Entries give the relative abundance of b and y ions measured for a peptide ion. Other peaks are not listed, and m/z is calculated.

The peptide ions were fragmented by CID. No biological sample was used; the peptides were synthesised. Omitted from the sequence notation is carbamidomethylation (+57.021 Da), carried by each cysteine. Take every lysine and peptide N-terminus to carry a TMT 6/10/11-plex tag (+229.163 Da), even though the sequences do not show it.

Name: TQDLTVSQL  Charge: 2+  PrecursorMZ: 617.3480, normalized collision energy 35
260.160 [50] = y2
331.218 [30] = b1
347.193 [310] = y3
446.261 [90] = y4
459.276 [40] = b2
547.309 [90] = y5
574.303 [160] = b3
660.393 [10] = y6
687.387 [150] = b4
775.420 [10] = y7
788.435 [240] = b5
887.504 [999] = b6
974.536 [180] = b7

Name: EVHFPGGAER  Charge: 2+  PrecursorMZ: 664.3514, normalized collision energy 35
304.162 [10] = y2
359.213 [599] = b1
375.199 [20] = y3
420.234 [40] = b5^2
432.220 [190] = y4
435.714 [10] = y8^2
448.745 [70] = b6^2
458.281 [450] = b2
477.256 [60] = b7^2
485.249 [30] = y9^2
489.242 [30] = y5
512.774 [40] = b8^2
577.296 [240] = b9^2
586.294 [999] = y6
595.340 [639] = b3
733.363 [490] = y7
742.409 [739] = b4
839.461 [20] = b5
870.422 [679] = y8
896.483 [50] = b6
953.504 [50] = b7
969.490 [519] = y9
1024.541 [90] = b8
1153.584 [420] = b9

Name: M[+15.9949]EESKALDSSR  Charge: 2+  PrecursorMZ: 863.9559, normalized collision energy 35
324.669 [13] = y6^2
349.183 [999] = y3
464.210 [104] = y4
503.298 [39] = y7^2
506.248 [104] = b2
540.294 [52] = b5^2
546.814 [91] = y8^2
577.294 [52] = y5
611.335 [169] = y9^2
632.355 [52] = b7^2
635.291 [195] = b3
648.331 [39] = y6
675.857 [39] = y10^2
689.868 [104] = b8^2
722.323 [65] = b4
776.900 [78] = b10^2
1005.589 [26] = y7
1079.581 [26] = b5
1092.621 [169] = y8
1150.618 [26] = b6
1221.664 [104] = y9
1263.702 [26] = b7
1350.706 [65] = y10
1378.729 [934] = b8
1552.793 [65] = b10

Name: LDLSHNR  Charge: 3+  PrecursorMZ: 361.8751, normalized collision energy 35
175.119 [100] = y1
213.614 [400] = y3^2
257.130 [230] = y4^2
289.162 [280] = y2
313.672 [669] = y5^2
343.254 [80] = b1
371.186 [10] = y6^2
398.232 [70] = b5^2
426.221 [430] = y3
455.253 [60] = b6^2
458.281 [999] = b2
513.253 [200] = y4
571.365 [280] = b3
658.397 [130] = b4

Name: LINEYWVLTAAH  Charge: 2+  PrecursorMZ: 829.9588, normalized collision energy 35
298.151 [80] = y3
343.254 [90] = b1
399.199 [170] = y4
456.338 [190] = b2
512.283 [160] = y5
570.381 [90] = b3
602.293 [10] = y10^2
611.351 [80] = y6
658.835 [20] = y11^2
699.424 [360] = b4
797.430 [80] = y7
862.487 [879] = b5
960.494 [70] = y8
1048.567 [999] = b6
1089.536 [20] = y9
1147.635 [779] = b7
1203.579 [50] = y10
1260.719 [500] = b8
1316.663 [50] = y11
1361.767 [240] = b9
1432.804 [120] = b10
1503.841 [729] = b11

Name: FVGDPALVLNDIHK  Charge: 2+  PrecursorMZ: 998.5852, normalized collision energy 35
376.276 [180] = y1
377.239 [100] = b1
476.307 [70] = b2
513.335 [90] = y2
533.328 [50] = b3
626.419 [180] = y3
648.355 [999] = b4
674.911 [20] = y10^2
732.425 [30] = y11^2
741.446 [30] = y4
745.408 [10] = b5
760.935 [20] = y12^2
810.951 [20] = b13^2
816.445 [40] = b6
855.489 [60] = y5
929.529 [70] = b7
968.573 [150] = y6
1028.598 [90] = b8
1067.641 [70] = y7
1141.682 [30] = b9
1180.725 [60] = y8
1251.762 [40] = y9
1255.725 [20] = b10
1348.815 [829] = y10
1370.752 [130] = b11
1463.842 [20] = y11
1483.836 [40] = b12
1520.863 [50] = y12
1619.932 [40] = y13
1620.895 [70] = b13

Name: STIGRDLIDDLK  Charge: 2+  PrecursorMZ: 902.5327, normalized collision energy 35
317.202 [10] = b1
376.276 [200] = y1
418.250 [30] = b2
430.245 [30] = b6^2
473.295 [30] = y6^2
489.360 [999] = y2
531.334 [30] = b3
543.329 [20] = b8^2
588.355 [40] = b4
600.843 [90] = b9^2
604.387 [639] = y3
658.356 [240] = b10^2
693.911 [20] = y10^2
714.898 [370] = b11^2
719.414 [70] = y4
744.457 [100] = b5
832.498 [40] = y5
859.484 [410] = b6
945.582 [260] = y6
972.568 [40] = b7
1060.609 [100] = y7
1085.652 [70] = b8
1200.679 [879] = b9
1273.731 [40] = y9
1315.706 [859] = b10
1386.815 [10] = y10
1428.790 [70] = b11

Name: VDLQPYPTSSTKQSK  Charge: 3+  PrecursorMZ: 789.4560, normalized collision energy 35
329.239 [60] = b1
376.276 [30] = y1
444.266 [340] = b2
463.308 [40] = y2
474.816 [20] = y4^2
525.340 [40] = y5^2
557.350 [140] = b3
568.856 [50] = y6^2
591.366 [60] = y3
612.372 [40] = y7^2
685.408 [500] = b4
711.422 [400] = y9^2
792.953 [30] = y10^2
841.480 [999] = y11^2
888.501 [70] = b12^2
905.509 [30] = y12^2
945.524 [130] = b6
948.624 [30] = y4
952.530 [70] = b13^2
962.051 [380] = y13^2
996.046 [50] = b14^2
1019.565 [190] = y14^2
1049.672 [40] = y5
1136.704 [30] = y6
1143.625 [10] = b8
1223.736 [30] = y7
1324.784 [20] = y8
1421.836 [110] = y9
1681.953 [30] = y11